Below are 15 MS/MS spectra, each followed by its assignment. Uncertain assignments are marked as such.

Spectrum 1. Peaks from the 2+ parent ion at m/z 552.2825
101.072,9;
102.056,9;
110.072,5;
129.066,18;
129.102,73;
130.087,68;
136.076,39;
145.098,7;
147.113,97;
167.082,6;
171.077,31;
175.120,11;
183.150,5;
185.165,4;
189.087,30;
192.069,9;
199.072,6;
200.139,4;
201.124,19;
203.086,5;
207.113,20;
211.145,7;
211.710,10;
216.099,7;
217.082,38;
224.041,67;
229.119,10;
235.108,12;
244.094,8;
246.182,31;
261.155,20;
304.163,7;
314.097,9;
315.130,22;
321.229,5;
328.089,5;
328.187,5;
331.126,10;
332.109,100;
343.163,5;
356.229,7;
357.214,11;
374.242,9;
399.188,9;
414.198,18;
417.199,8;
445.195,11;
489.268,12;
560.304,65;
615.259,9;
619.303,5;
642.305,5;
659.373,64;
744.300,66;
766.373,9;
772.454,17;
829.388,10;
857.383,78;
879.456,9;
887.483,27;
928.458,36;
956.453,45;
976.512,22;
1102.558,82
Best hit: TN[Deamidated]DLVADQVK (prob. 98%)
Mods: deamidation on N2
Monoisotopic mass: 1102.5506 Da
Intensity explained: 53%
Neutral mass: 1102.550 Da
Order not fixed by the main ion series: T1-N2
Interpreted peaks:
m/z 101.072: Imm-Q
m/z 129.102: y1-H2O
m/z 130.087: y1-NH3
m/z 147.113: y1
m/z 189.087: a2
m/z 199.072: b2-H2O
m/z 201.124: int(DL-CO)
m/z 216.099: int(DQ-CO)
m/z 217.082: b2
m/z 229.119: int(DL)
m/z 244.094: int(DQ)
m/z 246.182: y2
m/z 314.097: b3-H2O
m/z 315.130: int(ADQ)
m/z 328.187: int(DLV)
m/z 332.109: b3
m/z 343.163: int(DQV)
m/z 356.229: y3-H2O
m/z 357.214: y3-NH3
m/z 374.242: y3
m/z 414.198: int(VADQ)
m/z 417.199: a4
m/z 445.195: b4
m/z 489.268: y4
m/z 560.304: y5
m/z 659.373: y6
m/z 772.454: y7
m/z 887.483: y8

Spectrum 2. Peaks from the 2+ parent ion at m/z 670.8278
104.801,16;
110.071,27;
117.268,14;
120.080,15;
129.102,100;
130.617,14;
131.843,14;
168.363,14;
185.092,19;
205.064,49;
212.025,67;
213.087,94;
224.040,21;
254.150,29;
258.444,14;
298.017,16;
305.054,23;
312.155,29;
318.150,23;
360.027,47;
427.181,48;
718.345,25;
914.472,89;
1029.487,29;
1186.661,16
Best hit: PDVDPVGSC[+71.0371]VGPK (prob. 80%) / something unlisted (prob. 20%)
Neutral mass: 1339.641 Da
Interpreted peaks:
m/z 129.102: y1-H2O
m/z 185.092: a2
m/z 213.087: b2
m/z 254.150: int(PVG)
m/z 312.155: b3
m/z 427.181: b4
m/z 718.345: y7
m/z 914.472: y9
m/z 1029.487: y10

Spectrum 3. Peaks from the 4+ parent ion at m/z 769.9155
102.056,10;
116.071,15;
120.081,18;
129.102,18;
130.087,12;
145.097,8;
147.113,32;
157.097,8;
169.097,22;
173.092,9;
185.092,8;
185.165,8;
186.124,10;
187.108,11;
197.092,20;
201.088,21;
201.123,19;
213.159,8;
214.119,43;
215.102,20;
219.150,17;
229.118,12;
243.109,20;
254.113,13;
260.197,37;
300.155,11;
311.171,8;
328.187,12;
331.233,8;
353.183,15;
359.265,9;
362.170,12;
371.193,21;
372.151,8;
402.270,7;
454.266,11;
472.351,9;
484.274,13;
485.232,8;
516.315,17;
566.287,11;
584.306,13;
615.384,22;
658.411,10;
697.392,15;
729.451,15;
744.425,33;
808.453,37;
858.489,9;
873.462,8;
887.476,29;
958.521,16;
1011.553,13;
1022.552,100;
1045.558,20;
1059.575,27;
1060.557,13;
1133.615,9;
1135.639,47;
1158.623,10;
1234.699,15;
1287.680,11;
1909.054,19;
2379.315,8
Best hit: VPTPNVSLVDLVAELNQEVTAE[Methyl]EVNAALK (prob. 85%) / something unlisted (prob. 15%)
Mods: methylation on E22
Monoisotopic mass: 3075.6340 Da
Intensity explained: 68%
Neutral mass: 3075.633 Da
Order not fixed by the main ion series: V1-L8, V9-D10, A13-Q17
Interpreted peaks:
m/z 102.056: Imm-E
m/z 129.102: y1-H2O
m/z 130.087: y1-NH3
m/z 145.097: int(TA-CO)
m/z 147.113: y1
m/z 169.097: int(VS-H2O)
m/z 173.092: int(TA)
m/z 185.165: int(LV-CO)
m/z 186.124: int(NV-CO)
m/z 187.108: int(VS)
m/z 201.088: int(AE)
m/z 201.123: int(SL)
m/z 213.159: int(LV)
m/z 214.119: int(NV)
m/z 215.102: int(VD)
m/z 229.118: int(DL)
m/z 243.109: int(NQ)
m/z 260.197: y2
m/z 300.155: int(VAE)
m/z 311.171: int(PNV)
m/z 328.187: int(LVD)
m/z 331.233: y3
m/z 372.151: int(NQE)
m/z 402.270: y4
m/z 485.232: int(ELNQ)
m/z 516.315: y5
m/z 615.384: y6
m/z 744.425: y7
m/z 808.453: b8
m/z 887.476: y8
m/z 958.521: y9
m/z 1022.552: b10
m/z 1059.575: y10
m/z 1135.639: b11
m/z 1158.623: y11
m/z 1234.699: b12
m/z 1287.680: y12

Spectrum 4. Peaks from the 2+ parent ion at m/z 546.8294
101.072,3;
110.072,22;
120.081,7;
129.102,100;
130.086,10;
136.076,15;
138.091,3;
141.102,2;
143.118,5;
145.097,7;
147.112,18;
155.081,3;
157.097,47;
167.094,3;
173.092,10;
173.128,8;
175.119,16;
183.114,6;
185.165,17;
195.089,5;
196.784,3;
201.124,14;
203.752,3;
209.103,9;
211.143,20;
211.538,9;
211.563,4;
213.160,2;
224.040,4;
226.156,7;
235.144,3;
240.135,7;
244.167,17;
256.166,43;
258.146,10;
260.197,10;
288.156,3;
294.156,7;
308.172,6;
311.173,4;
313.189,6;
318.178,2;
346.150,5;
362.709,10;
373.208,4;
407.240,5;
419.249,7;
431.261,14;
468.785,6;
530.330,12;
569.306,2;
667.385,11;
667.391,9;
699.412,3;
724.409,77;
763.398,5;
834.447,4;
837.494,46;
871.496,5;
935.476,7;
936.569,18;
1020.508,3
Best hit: GVVIGHVLE[Methyl]R (prob. 90%)
Mods: methylation on E9
Monoisotopic mass: 1091.6451 Da
Intensity explained: 63%
Neutral mass: 1091.644 Da
Order not fixed by the main ion series: G1-V2
Interpreted peaks:
m/z 110.072: Imm-H
m/z 129.102: a2
m/z 157.097: b2
m/z 167.094: int(GH-CO)
m/z 175.119: y1
m/z 185.165: int(VI-CO)
m/z 195.089: int(GH)
m/z 213.160: int(VI)
m/z 256.166: b3
m/z 294.156: int(GHV)
m/z 308.172: int(IGH)
m/z 318.178: y2
m/z 362.709: y6^2
m/z 407.240: int(VIGH)
m/z 419.249: y7^2
m/z 431.261: y3
m/z 468.785: y8^2
m/z 530.330: y4
m/z 667.391: y5
m/z 724.409: y6
m/z 837.494: y7
m/z 936.569: y8

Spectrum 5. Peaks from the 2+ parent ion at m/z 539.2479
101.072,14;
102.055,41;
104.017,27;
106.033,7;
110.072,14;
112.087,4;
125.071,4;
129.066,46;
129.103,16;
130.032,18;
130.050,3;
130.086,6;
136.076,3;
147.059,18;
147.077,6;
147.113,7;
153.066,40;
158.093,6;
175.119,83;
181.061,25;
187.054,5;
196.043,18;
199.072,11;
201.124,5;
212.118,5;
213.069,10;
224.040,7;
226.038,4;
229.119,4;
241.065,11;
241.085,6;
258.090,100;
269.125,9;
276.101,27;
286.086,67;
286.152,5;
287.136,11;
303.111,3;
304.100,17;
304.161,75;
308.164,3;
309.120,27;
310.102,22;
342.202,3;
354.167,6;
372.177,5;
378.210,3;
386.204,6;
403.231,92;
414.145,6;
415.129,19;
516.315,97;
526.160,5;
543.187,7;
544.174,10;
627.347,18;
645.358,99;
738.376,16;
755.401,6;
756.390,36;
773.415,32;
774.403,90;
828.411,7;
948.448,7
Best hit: EC[+71.0371]Q[+0.9840]ELVER (prob. 90%)
Neutral mass: 1076.481 Da
Interpreted peaks:
m/z 102.055: a1
m/z 112.087: Imm-R-NH3
m/z 158.093: y1-NH3
m/z 175.119: y1
m/z 201.124: int(VE-CO)
m/z 229.119: int(VE)
m/z 276.101: a2
m/z 286.086: b2-H2O
m/z 286.152: y2-H2O
m/z 287.136: y2-NH3
m/z 304.100: b2
m/z 304.161: y2
m/z 342.202: int(ELV)
m/z 354.167: int(Q[+0.9840]EL-H2O)
m/z 372.177: int(Q[+0.9840]EL)
m/z 386.204: y3-NH3
m/z 403.231: y3
m/z 415.129: b3-H2O
m/z 516.315: y4
m/z 544.174: b4-H2O
m/z 627.347: y5-H2O
m/z 645.358: y5
m/z 756.390: y6-H2O
m/z 774.403: y6
m/z 948.448: y7

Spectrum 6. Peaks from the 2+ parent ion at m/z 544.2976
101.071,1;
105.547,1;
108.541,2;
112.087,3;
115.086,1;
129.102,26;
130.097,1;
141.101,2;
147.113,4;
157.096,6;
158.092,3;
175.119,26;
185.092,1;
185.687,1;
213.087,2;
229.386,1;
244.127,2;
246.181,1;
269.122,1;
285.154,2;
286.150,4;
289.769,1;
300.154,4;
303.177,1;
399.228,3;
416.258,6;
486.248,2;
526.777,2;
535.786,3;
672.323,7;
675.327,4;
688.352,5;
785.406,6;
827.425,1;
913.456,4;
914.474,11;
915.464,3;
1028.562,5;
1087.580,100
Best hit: GVSRE[Methyl]EIQR (prob. 45%) / GVSREE[Methyl]IQR (prob. 45%)
Neutral mass: 1086.581 Da
Interpreted peaks for the leading candidate:
m/z 101.071: Imm-Q
m/z 112.087: Imm-R-NH3
m/z 129.102: a2
m/z 157.096: b2
m/z 158.092: y1-NH3
m/z 175.119: y1
m/z 244.127: b3
m/z 286.150: y2-NH3
m/z 303.177: y2
m/z 399.228: y3-NH3
m/z 416.258: y3
m/z 535.786: precursor-NH3^2
m/z 672.323: b6
m/z 688.352: y5
m/z 785.406: b7
m/z 827.425: y6-NH3
m/z 913.456: b8
m/z 914.474: y7-NH3
m/z 1087.580: precursor

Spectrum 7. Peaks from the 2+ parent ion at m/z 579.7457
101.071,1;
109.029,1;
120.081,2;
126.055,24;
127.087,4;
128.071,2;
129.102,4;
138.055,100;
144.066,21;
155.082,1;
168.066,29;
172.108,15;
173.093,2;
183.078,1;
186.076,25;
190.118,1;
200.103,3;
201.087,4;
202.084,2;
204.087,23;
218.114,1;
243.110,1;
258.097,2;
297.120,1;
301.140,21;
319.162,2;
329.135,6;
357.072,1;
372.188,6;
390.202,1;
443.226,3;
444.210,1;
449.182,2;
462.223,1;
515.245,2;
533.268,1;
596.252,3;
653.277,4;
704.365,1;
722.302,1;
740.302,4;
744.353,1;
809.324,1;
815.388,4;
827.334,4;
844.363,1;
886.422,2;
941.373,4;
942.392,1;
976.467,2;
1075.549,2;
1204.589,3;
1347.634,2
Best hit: M[Dioxidation]REFGSSNQA (prob. 35%) / something unlisted (prob. 65%)
Neutral mass: 1157.477 Da
Interpreted peaks:
m/z 101.071: Imm-Q
m/z 120.081: Imm-F
m/z 200.103: y2-H2O
m/z 201.087: y2-NH3
m/z 218.114: y2
m/z 449.182: b3
m/z 596.252: b4
m/z 653.277: b5
m/z 722.302: b6-H2O
m/z 740.302: b6
m/z 809.324: b7-H2O
m/z 827.334: b7
m/z 941.373: b8

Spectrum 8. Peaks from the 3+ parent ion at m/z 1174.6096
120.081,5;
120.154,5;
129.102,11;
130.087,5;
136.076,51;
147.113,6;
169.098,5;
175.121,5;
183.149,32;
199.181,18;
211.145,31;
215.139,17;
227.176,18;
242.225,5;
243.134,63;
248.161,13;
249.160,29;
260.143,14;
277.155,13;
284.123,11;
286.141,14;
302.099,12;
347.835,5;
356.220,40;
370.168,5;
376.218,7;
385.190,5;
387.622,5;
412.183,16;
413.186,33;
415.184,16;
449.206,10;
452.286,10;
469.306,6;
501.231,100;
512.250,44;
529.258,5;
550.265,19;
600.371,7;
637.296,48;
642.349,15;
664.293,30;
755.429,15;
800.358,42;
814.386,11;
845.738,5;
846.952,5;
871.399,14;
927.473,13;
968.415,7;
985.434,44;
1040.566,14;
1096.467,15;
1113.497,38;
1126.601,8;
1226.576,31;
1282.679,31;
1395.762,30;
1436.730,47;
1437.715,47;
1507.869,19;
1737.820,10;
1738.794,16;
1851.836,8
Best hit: LEIIN[+0.9840]GLKEDGVLIYIGDEPLLQNAYSC[+71.0371]QTK (prob. 75%) / something unlisted (prob. 25%)
Neutral mass: 3520.807 Da
Interpreted peaks:
m/z 129.102: y1-H2O
m/z 130.087: y1-NH3
m/z 136.076: Imm-Y
m/z 147.113: y1
m/z 183.149: int(PL-CO)
m/z 199.181: int(II-CO)
m/z 211.145: int(PL)
m/z 215.139: a2
m/z 227.176: int(II)
m/z 243.134: b2
m/z 248.161: y2
m/z 249.160: int(IY-CO)
m/z 277.155: int(IY)
m/z 286.141: int(IN[+0.9840]G)
m/z 302.099: int(EDG)
m/z 356.220: b3
m/z 376.218: y3
m/z 415.184: int(IGDE)
m/z 449.206: int(YIGD)
m/z 452.286: int(PLLQ)
m/z 469.306: b4
m/z 550.265: y4
m/z 637.296: y5
m/z 800.358: y6
m/z 871.399: y7
m/z 968.415: y8-NH3
m/z 985.434: y8
m/z 1096.467: y9-NH3
m/z 1113.497: y9
m/z 1126.601: b10
m/z 1226.576: y10
m/z 1282.679: b12
m/z 1395.762: b13
m/z 1436.730: y12
m/z 1737.820: y15

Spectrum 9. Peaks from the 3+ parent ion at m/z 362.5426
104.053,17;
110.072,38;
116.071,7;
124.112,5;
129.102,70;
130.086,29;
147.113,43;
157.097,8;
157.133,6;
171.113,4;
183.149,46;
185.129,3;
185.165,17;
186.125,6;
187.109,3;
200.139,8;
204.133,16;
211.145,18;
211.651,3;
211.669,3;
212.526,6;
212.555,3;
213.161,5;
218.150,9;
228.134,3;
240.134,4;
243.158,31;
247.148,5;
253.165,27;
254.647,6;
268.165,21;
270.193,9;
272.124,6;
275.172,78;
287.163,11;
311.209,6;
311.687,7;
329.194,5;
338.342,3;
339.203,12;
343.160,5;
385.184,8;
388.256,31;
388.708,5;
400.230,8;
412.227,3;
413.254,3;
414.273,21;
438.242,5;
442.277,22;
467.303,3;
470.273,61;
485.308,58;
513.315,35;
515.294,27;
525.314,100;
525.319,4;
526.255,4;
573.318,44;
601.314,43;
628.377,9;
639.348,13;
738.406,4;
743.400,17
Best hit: LRE[Methyl]GMPIGAK (prob. 90%)
Mods: methylation on E3
Monoisotopic mass: 1084.6063 Da
Intensity explained: 54%
Neutral mass: 1084.606 Da
Order not fixed by the main ion series: L1-R2
Interpreted peaks:
m/z 104.053: Imm-M
m/z 129.102: y1-H2O
m/z 130.086: y1-NH3
m/z 147.113: y1
m/z 200.139: y2-H2O
m/z 218.150: y2
m/z 243.158: y5^2
m/z 253.165: b2-NH3
m/z 268.165: int(PIG)
m/z 270.193: b2
m/z 275.172: y3
m/z 339.203: int(PIGA)
m/z 388.256: y4
m/z 413.254: b3
m/z 442.277: a4
m/z 470.273: b4
m/z 485.308: y5
m/z 573.318: a5
m/z 601.314: b5

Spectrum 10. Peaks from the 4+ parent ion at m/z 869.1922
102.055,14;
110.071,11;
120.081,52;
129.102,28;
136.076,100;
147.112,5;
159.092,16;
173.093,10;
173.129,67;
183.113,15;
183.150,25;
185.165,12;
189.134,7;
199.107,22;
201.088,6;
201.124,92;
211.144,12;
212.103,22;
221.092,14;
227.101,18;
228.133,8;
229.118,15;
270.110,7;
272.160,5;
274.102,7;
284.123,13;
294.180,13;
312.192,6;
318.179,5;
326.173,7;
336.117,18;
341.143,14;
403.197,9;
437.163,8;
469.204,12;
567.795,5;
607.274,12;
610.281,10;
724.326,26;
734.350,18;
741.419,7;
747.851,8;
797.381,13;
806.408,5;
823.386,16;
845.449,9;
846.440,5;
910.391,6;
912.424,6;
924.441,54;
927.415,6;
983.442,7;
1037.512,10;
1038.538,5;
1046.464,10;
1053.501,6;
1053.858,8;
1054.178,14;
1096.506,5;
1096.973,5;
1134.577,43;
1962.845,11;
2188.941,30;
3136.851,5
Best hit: YGDTAVLSTATASKEPKPLDFFPLTVNYEER[Methyl] (prob. 25%) / YGDTAVLSTATASKEPKPLDFFPLTVNYEE[Methyl]R (prob. 10%) / something unlisted (prob. 65%)
Neutral mass: 3472.740 Da
Interpreted peaks for the leading candidate:
m/z 102.055: Imm-E
m/z 120.081: Imm-F
m/z 136.076: Imm-Y
m/z 189.134: y1
m/z 221.092: b2
m/z 272.160: int(TAV)
m/z 274.102: int(GDT)
m/z 294.180: int(PLT-H2O)
m/z 312.192: int(PLT)
m/z 318.179: y2
m/z 326.173: int(PLD)
m/z 336.117: b3
m/z 403.197: y6-H2O^2
m/z 437.163: b4
m/z 567.795: y9^2
m/z 607.274: b6
m/z 610.281: y4
m/z 724.326: y5
m/z 823.386: y6
m/z 924.441: y7
m/z 1037.512: y8
m/z 1134.577: y9

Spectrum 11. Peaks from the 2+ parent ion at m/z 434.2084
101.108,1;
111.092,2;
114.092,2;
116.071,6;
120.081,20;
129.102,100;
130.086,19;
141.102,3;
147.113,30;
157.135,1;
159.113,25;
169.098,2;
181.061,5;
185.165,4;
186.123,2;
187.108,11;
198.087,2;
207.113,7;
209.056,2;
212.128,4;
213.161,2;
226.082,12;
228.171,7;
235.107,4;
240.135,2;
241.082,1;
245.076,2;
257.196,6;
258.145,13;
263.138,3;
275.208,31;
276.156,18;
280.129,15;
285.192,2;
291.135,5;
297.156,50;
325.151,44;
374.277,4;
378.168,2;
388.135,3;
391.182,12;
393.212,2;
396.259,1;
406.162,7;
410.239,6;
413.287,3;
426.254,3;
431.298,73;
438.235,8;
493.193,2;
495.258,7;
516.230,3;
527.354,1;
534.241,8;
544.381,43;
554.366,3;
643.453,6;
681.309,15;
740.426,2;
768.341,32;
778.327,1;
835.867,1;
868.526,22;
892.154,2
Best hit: VSFE[Methyl]DEK (prob. 90%)
Mods: methylation on E4
Monoisotopic mass: 866.4022 Da
Intensity explained: 44%
Neutral mass: 866.402 Da
Order not fixed by the main ion series: none
Interpreted peaks:
m/z 101.108: Imm-K
m/z 120.081: Imm-F
m/z 129.102: y1-H2O
m/z 130.086: y1-NH3
m/z 147.113: y1
m/z 159.113: a2
m/z 169.098: b2-H2O
m/z 187.108: b2
m/z 258.145: y2-H2O
m/z 276.156: y2
m/z 378.168: int(SFE[Methyl])
m/z 388.135: int(E[Methyl]DE)
m/z 391.182: y3
m/z 406.162: int(FE[Methyl]D)
m/z 493.193: int(SFE[Methyl]D)
m/z 516.230: y4-H2O
m/z 534.241: y4
m/z 681.309: y5
m/z 768.341: y6

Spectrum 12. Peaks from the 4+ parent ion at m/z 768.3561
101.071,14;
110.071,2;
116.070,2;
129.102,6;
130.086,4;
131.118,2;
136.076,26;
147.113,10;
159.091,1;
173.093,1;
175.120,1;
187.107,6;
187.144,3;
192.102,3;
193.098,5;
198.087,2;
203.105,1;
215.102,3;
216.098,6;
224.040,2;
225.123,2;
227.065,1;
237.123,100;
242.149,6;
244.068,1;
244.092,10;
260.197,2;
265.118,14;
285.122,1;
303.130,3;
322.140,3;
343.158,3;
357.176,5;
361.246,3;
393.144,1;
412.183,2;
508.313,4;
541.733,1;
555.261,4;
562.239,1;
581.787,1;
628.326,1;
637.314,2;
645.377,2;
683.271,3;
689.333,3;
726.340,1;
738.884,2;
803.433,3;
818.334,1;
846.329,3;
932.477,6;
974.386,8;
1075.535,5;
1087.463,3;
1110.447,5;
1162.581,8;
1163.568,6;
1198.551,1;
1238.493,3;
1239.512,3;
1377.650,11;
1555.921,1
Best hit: TYGTGTHNDYQLQDVSQSE[Methyl]EGTHFTIK (prob. 80%) / TYGTGTHNDYQLQDVSQSEE[Methyl]GTHFTIK (prob. 5%)
Neutral mass: 3069.395 Da
Interpreted peaks for the leading candidate:
m/z 101.071: Imm-Q
m/z 110.071: Imm-H
m/z 129.102: y1-H2O
m/z 130.086: y1-NH3
m/z 136.076: Imm-Y
m/z 147.113: y1
m/z 187.107: int(VS)
m/z 198.087: int(SQ-H2O)
m/z 215.102: int(DV)
m/z 216.098: int(SQ)
m/z 237.123: a2
m/z 242.149: int(QL)
m/z 244.092: int(QD)
m/z 260.197: y2
m/z 265.118: b2
m/z 303.130: int(SQS)
m/z 322.140: b3
m/z 343.158: int(QDV)
m/z 357.176: int(LQD)
m/z 361.246: y3
m/z 508.313: y4
m/z 581.787: y10^2
m/z 637.314: y11-NH3^2
m/z 645.377: y5
m/z 689.333: y12^2
m/z 738.884: y13^2
m/z 803.433: y7
m/z 932.477: y8
m/z 1075.535: y9
m/z 1110.447: b10
m/z 1162.581: y10
m/z 1238.493: b11
m/z 1377.650: y12

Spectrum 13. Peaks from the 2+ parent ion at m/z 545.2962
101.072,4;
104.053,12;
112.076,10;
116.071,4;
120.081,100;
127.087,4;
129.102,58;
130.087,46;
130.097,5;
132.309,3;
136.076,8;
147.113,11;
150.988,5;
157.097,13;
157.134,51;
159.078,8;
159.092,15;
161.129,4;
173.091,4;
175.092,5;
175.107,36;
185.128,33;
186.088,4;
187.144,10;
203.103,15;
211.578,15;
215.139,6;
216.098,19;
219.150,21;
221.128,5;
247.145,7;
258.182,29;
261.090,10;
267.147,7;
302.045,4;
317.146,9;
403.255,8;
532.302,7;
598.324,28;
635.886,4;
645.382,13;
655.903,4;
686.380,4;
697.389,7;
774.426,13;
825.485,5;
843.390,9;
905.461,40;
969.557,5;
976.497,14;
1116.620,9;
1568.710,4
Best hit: IAMEIEE[Methyl]LK (prob. 85%) / something unlisted (prob. 15%)
Mods: methylation on E7
Monoisotopic mass: 1088.5787 Da
Intensity explained: 40%
Neutral mass: 1088.578 Da
Order not fixed by the main ion series: E7-L8
Interpreted peaks:
m/z 104.053: Imm-M
m/z 129.102: y1-H2O
m/z 130.087: y1-NH3
m/z 147.113: y1
m/z 157.134: a2
m/z 185.128: b2
m/z 403.255: y3
m/z 532.302: y4
m/z 645.382: y5
m/z 774.426: y6
m/z 905.461: y7
m/z 976.497: y8

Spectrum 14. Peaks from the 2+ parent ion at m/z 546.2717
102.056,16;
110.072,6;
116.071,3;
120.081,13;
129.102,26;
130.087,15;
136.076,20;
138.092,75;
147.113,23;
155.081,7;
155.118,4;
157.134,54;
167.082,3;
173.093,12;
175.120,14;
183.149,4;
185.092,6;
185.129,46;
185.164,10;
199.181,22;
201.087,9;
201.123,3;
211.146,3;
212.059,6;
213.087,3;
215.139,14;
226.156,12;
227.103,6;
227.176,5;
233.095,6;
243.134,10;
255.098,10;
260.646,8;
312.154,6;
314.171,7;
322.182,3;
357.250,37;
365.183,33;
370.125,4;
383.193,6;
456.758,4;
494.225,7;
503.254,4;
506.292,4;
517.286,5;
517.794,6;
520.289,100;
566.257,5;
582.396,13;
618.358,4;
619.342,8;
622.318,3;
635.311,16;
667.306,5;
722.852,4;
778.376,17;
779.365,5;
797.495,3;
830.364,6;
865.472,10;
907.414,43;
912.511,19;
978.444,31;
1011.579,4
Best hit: LAEE[Methyl]DPTFR (prob. 90%)
Mods: methylation on E4
Monoisotopic mass: 1090.5295 Da
Intensity explained: 42%
Neutral mass: 1090.529 Da
Order not fixed by the main ion series: P6-T7
Interpreted peaks:
m/z 102.056: Imm-E
m/z 120.081: Imm-F
m/z 157.134: a2
m/z 175.120: y1
m/z 185.129: b2
m/z 260.646: y4^2
m/z 314.171: b3
m/z 322.182: y2
m/z 503.254: y4-NH3
m/z 520.289: y4
m/z 635.311: y5
m/z 778.376: y6
m/z 907.414: y7
m/z 978.444: y8

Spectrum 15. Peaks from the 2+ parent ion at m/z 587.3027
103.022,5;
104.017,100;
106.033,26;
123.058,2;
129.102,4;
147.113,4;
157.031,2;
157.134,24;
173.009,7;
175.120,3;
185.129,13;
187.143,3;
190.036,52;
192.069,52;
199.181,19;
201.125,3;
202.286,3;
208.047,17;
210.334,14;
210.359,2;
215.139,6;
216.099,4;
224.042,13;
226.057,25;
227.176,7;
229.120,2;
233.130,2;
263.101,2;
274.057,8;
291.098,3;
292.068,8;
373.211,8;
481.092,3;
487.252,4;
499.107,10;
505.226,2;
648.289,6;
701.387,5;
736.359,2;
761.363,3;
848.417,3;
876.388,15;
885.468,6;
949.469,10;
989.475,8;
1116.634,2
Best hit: ALIDIE[Methyl]NEDK (prob. 35%) / something unlisted (prob. 65%)
Neutral mass: 1172.591 Da
Interpreted peaks:
m/z 129.102: y1-H2O
m/z 147.113: y1
m/z 157.134: a2
m/z 185.129: b2
m/z 505.226: y4
m/z 648.289: y5
m/z 761.363: y6
m/z 876.388: y7
m/z 989.475: y8

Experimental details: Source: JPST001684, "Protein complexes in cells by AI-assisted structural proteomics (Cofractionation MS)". Organism(s): Bacillus subtilis subsp. subtilis str. 168. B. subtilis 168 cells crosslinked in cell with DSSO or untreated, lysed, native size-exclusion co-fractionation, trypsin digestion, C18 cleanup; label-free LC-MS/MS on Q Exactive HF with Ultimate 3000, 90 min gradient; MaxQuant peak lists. Cleaved with trypsin.